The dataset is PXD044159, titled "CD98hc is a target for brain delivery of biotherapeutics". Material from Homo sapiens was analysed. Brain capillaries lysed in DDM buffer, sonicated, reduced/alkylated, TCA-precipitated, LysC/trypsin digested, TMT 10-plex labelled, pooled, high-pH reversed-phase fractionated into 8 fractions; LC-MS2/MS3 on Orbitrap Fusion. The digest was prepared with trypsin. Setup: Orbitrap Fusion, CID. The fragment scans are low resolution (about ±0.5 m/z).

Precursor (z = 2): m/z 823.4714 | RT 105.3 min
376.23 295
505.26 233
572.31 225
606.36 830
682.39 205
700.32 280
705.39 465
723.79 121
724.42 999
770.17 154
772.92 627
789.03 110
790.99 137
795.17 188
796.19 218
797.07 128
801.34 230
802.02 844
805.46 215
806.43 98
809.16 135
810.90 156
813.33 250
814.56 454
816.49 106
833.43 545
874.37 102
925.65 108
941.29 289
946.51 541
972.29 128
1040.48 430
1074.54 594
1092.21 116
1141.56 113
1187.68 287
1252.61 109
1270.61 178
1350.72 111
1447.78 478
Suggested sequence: TPPYLQLQVTEK(+229.16) - 0.99
Mods: a TMT 6/10/11-plex tag on K12; Elemental formula: C73[13C]4H125N16[15N]O22; Theoretical neutral mass: 1644.9290 Da; Mass error: -0.4 ppm; Cleavages seen: 11 of 11; Protein: Laminin subunit alpha-5 (LAMA5, O15230); Position in protein: 3566-3577; Organism: Homo sapiens; Measured neutral mass: 1644.928 Da
Peak assignments:
  724.42 y_10^2
  606.36 y_3
  772.92 y_11^2
  1074.54 y_7
  833.43 y_5
  946.51 y_6
  1447.78 y_10
  705.39 y_4
  814.56 p-H2O^2
  1040.48 b_9
  376.23 y_1
  1187.68 y_8
  700.32 b_6
  813.33 b_7
  505.26 y_2
  572.31 b_5
  682.39 b_6-H2O
  1270.61 b_11
  1141.56 b_10
  1350.72 y_9
  1252.61 b_11-H2O
  816.49 y_5-NH3